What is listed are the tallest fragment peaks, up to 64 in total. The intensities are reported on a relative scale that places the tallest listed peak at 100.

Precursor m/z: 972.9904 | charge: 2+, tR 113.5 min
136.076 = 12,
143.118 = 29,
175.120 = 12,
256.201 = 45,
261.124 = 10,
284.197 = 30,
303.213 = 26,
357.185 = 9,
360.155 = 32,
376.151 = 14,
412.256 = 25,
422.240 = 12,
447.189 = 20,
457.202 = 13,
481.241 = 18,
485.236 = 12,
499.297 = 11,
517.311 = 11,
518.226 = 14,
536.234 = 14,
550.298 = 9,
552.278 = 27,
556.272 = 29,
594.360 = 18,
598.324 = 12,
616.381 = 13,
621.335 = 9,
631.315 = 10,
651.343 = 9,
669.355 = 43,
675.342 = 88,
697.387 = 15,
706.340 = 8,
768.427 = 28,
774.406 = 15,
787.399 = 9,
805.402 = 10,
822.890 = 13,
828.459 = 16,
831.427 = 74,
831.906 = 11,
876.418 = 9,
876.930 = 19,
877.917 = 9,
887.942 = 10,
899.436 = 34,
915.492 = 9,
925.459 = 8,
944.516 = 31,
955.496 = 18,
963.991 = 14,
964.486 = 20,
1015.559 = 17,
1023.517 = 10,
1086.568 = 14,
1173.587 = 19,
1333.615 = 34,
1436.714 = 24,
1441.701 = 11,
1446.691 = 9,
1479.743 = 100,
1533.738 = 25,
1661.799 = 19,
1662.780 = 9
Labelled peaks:
y2 303.213
y4 517.311
y5 616.381
y7 828.459
y8 915.492
y10 1086.568
y11 1173.587
y12 1333.615
y13 1446.691
y14 1533.738
y15 1661.799
y16^2 887.942
b2 284.197
b3 412.256
y4-H2O 499.297
y15-NH3^2 822.890
b5-H2O 594.360
b8-NH3 899.436
a1 143.118
a2 256.201
precursor-H2O^2 963.991
precursor-NH3^2 964.486
Candidates, best first:
1. [Carbamidomethyl]-LLQSLC[Carbamidomethyl]SGNSPDVVDRK, probability 85%
Elemental formula: C80H137N25O29S
Calculated mass: 1943.9735 Da
Error: -3.7 ppm
Explained intensity: 34%
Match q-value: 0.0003
Measured neutral mass: 1943.966 Da

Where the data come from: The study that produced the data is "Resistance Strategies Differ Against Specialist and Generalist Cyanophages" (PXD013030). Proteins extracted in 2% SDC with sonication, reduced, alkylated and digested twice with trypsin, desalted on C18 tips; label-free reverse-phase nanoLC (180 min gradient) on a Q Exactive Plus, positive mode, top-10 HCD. Recorded for this sample: organism: Synechococcus; treatment: cyanophage infection. Peptides were generated by digestion with trypsin. MS2 fragmentation method: HCD.